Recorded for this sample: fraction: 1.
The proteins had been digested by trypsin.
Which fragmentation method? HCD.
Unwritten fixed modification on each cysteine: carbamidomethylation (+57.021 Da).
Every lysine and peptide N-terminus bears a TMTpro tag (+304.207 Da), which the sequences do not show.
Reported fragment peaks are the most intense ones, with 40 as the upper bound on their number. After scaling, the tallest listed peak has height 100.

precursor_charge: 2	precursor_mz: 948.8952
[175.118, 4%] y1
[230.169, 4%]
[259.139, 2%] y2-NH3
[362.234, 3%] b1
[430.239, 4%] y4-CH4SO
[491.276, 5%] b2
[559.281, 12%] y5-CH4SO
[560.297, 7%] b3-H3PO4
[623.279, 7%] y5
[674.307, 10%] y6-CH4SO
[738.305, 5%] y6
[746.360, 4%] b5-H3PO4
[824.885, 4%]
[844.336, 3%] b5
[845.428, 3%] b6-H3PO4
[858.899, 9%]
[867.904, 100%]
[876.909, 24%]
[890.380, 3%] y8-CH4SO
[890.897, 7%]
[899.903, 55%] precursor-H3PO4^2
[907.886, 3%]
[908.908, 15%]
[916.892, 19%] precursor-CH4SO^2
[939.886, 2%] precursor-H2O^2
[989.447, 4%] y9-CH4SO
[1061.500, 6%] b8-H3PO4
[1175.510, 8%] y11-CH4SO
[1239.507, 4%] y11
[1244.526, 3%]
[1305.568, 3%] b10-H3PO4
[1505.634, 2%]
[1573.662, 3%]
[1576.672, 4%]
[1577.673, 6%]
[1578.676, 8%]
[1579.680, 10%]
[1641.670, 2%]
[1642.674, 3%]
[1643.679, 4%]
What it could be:
#1 GES[Phospho]GEVTDDEM[Oxidation]ATR (firm, 99%)
Mods: phosphorylation on S3 and oxidation on M11
Chemical formula: C65[13C]7H119N18[15N]2O35PS
Calculated monoisotopic mass: 1895.7781 Da
Matched intensity: 45%
Measured neutral mass: 1895.776 Da